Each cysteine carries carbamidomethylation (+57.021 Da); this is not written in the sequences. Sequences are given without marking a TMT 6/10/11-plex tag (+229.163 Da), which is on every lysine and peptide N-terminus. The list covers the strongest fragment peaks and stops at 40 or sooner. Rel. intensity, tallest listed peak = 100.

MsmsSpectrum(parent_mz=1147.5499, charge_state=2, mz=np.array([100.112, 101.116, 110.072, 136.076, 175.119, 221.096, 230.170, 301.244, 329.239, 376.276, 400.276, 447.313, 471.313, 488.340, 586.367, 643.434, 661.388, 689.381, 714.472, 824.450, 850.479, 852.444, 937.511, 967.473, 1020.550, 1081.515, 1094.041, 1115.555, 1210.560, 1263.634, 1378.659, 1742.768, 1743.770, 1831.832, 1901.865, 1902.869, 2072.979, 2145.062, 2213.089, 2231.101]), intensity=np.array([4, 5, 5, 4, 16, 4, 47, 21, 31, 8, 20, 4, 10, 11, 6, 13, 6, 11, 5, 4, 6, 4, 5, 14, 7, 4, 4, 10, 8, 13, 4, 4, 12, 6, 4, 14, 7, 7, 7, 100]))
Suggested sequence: VAAW(diox)YDNEM(ox)SYTAQLVR
Confidence: probable
PTMs: dioxidation on W4 and oxidation on M9 | Formula: C98[13C]4H153N24[15N]O33S | Share of listed intensity explained: 54% | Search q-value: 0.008 | Measured neutral mass: 2293.085 Da
Fragment assignments: 136.076 [Imm-Y]; 175.119 [y1]; 230.170 [tag ion]; 301.244 [a1]; 329.239 [b1]; 400.276 [b2]; 471.313 [b3]; 586.367 [y5]; 661.388 [a4]; 689.381 [b4]; 824.450 [a5]; 850.479 [y7]; 852.444 [b5]; 937.511 [y8]; 967.473 [b6]; 1020.550 [y9-CH4SO]; 1081.515 [b7]; 1115.555 [p-CH4SO++]; 1210.560 [b8]; 1263.634 [y11-CH4SO]; 1378.659 [y12-CH4SO]; 1901.865 [y16-CH4SO]

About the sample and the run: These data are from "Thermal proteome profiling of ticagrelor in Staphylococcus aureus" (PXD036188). The biological material was derived from Staphylococcus aureus. Recorded for this sample: tmt mix: ticagrelor doses and temperatures (2D thermal proteome profiling). Peptides were generated by digestion with trypsin. Analysis was carried out on Q Exactive.